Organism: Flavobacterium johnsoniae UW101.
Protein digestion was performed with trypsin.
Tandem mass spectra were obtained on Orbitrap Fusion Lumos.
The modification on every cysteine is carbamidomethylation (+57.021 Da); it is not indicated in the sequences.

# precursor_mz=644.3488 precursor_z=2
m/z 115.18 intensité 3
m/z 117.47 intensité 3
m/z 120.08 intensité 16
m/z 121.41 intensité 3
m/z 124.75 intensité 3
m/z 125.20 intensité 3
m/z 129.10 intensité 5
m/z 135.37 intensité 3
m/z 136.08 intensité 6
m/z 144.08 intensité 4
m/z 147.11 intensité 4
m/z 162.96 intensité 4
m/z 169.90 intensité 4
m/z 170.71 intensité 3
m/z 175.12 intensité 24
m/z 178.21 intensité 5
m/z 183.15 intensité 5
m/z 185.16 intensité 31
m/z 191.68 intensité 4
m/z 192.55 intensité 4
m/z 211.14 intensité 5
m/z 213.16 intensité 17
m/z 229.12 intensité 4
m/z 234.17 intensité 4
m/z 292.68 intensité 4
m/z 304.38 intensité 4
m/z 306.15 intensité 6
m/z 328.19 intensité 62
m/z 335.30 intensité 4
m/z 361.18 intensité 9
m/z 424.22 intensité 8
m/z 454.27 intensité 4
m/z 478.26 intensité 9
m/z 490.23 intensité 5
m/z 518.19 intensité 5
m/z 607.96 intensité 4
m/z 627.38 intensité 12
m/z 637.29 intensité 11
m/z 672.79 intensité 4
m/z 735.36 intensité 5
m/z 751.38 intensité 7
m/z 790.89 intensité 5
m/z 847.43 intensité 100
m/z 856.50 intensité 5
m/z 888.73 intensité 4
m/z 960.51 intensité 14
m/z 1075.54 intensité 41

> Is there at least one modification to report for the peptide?
No, there is none to report.

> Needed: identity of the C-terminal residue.
Arginine, i.e. R.

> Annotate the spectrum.
175.12 -> y1 +R; 361.18 -> y3 +AD; 490.23 -> y4 +E; 637.29 -> y5 +F; 847.43 -> y7 +PL; 424.22 -> y7^2+; 960.51 -> y8 +L; 1075.54 -> y9 +D; 213.16 -> b2 +VL; 328.19 -> b3 +D; 185.16 -> a2; 183.15 -> int. LP-28; 211.14 -> int. LP; 229.12 -> int. LD; 120.08 -> imm. F

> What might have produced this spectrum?
* VLDLPLFEADR (secure, 99%)

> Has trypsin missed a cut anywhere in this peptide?
The peptide contains none.